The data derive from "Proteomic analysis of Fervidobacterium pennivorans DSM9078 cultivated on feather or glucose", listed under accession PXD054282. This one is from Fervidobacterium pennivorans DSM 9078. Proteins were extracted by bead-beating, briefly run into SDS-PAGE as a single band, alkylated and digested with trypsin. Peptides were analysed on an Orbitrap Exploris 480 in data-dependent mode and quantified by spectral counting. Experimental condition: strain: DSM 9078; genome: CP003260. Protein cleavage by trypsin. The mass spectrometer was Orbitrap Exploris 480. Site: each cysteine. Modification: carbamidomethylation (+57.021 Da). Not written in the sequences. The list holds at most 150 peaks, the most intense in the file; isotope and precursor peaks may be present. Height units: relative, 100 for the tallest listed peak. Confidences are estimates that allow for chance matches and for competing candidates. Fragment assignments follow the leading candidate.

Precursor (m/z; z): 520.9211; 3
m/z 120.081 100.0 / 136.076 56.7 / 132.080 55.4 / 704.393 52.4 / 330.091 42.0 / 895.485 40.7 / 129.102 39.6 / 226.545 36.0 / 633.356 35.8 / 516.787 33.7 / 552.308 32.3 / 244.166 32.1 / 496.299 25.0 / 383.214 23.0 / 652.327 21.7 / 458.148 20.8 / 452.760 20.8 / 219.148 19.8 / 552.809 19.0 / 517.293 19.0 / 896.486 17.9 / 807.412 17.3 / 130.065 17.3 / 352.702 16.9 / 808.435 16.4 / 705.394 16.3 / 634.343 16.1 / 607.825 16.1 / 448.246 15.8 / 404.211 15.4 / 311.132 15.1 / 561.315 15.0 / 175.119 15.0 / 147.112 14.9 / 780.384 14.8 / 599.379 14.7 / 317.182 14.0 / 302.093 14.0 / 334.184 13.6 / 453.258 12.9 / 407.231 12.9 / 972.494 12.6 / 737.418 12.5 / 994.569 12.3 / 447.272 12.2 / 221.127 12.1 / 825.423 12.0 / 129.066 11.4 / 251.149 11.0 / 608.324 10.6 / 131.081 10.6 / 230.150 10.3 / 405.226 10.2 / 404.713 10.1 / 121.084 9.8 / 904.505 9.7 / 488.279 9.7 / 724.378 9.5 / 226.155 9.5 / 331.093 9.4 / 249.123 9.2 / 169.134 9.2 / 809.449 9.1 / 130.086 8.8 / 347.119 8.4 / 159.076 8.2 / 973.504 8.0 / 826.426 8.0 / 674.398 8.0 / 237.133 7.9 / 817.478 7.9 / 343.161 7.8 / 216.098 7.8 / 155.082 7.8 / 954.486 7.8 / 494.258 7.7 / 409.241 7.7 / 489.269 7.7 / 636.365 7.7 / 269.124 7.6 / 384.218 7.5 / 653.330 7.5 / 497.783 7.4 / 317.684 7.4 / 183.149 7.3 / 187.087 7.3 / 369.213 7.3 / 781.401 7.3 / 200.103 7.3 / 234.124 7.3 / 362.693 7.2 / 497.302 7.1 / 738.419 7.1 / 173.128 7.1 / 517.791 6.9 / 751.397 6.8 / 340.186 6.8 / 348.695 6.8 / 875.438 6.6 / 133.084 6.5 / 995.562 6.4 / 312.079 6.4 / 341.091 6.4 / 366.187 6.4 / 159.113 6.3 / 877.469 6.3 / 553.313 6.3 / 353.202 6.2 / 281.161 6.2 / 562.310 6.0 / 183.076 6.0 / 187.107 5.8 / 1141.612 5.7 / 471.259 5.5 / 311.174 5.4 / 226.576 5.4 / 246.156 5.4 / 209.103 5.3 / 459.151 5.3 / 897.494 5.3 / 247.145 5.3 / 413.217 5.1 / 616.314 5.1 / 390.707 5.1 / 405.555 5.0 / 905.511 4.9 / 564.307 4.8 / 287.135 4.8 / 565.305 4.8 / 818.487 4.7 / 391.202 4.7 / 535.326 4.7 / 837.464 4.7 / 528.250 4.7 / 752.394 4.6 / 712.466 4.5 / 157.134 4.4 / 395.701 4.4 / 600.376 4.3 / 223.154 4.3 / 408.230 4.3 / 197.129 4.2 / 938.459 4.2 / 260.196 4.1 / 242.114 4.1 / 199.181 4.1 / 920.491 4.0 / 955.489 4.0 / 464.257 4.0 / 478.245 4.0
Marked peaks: y1 +R 175.119; y2 +A 246.156; y3 +H 383.214; y4 +I 496.299; y5 +H 633.356; y5(2+) 317.182; y6 +A 704.393; y6(2+) 352.702; y7 +I 817.478; y7(2+) 409.241; y8 +S 904.505; y8(2+) 452.760; y9(2+) +A 488.279; y10(2+) +G 516.787; y11(2+) +A 552.308; y12(2+) +Q(-17.03) 607.825; b2 +CW 347.119; b3 +Q(-17.03) 458.148; y3-NH3 366.187; internal AGA 200.103; internal GAS 216.098; internal AGAS 287.135; internal Q(-17.03)AGA 311.132; y5(2+) isotope 317.684; y6(2+) isotope 353.202; y3 isotope 384.218; y8(2+) isotope 453.258; b3 isotope 459.151; y4 isotope 497.302; y10(2+) isotope 517.293; y10(2+) 2nd isotope 517.791; y11(2+) isotope 552.809; y11(2+) 2nd isotope 553.313; y12(2+) isotope 608.324; y6 isotope 705.394; y7 isotope 818.487; y8 isotope 905.511
Proposed peptide: CWQ(-17.03)AGASIAHIHAR
Estimated probability: 0.75
Runners-up: another sequence or form (0.25)
Observed mass: 1559.741 Da